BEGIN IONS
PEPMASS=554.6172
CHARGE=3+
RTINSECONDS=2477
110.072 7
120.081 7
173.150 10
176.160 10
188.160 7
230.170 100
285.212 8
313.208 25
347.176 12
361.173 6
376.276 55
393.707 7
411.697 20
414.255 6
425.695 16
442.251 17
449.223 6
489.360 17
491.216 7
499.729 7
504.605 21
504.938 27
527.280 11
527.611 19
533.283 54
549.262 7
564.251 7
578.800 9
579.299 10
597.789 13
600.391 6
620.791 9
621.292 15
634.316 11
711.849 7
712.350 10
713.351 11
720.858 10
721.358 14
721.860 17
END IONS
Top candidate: [TMT6plex]-M[Oxidation]ELQEMQLK[TMT6plex], carrying a calcium ion in place of two protons (+37.947 Da) at an undetermined site
Estimated confidence: very weak, 25%
Also possible: [TMT6plex]-MELQEM[Oxidation]QLK[TMT6plex] with a calcium ion in place of two protons (+37.947 Da); the site is not settled (very weak, 10%)
The peaks do not settle the modification site.
Ion assignments, assuming the first: {"376.276": "y1", "489.360": "y2", "578.800": "y7++", "600.391": "y3-NH3", "449.223": "y5-H2O++", "634.316": "y8-H2O++", "442.251": "b2-CH4SO", "533.283": "parent-CH4SO+++", "230.170": "tag ion", "579.299": "y7++ 13C"}

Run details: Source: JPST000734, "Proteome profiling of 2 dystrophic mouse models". The sample is from Mus musculus. Conditions of this sample: strain: C57BL/6 background; material: tibialis anterior muscle; health: mixed: healthy and Duchenne muscular dystrophy models; time: 80 weeks of age; multiplexed genotypes: wild type, mdx, mdx52 (3 mice each); fraction: IEF fraction 48. Proteins were subjected to digestion with trypsin. Mass spectrometer: Q Exactive. Fragmentation method: HCD.